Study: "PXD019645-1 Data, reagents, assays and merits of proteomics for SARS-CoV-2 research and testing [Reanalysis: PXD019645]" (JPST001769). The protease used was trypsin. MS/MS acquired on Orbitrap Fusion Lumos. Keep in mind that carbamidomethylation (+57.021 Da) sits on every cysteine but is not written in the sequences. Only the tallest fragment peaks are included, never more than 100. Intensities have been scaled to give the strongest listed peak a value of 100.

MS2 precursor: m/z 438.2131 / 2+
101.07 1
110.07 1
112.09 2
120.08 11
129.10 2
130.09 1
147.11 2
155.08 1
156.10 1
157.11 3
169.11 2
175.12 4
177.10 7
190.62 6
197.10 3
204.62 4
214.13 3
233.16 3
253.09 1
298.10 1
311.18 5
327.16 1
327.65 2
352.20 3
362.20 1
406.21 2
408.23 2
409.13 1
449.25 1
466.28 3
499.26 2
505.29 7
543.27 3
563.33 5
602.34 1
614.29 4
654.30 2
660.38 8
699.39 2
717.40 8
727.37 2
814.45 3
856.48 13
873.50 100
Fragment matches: 147.11 = y1 +K | 406.21 = y3 +CV | 543.27 = y4 +H | 129.10 = y1-H2O | 130.09 = y1-NH3 | 654.30 = y5-NH3 | 327.65 = y5-NH3 2+ | 177.10 = a2 | 101.07 = imm. Q | 110.07 = imm. H | 120.08 = imm. F
Leading candidate: GFQHCVK
Estimated probability: 0.90
Error: -0.4 ppm
Backbone bonds with an ion: 3 of 6
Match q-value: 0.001
Precursor neutral mass: 874.412 Da
Residues whose order the peaks leave open: G1-Q3, C5-V6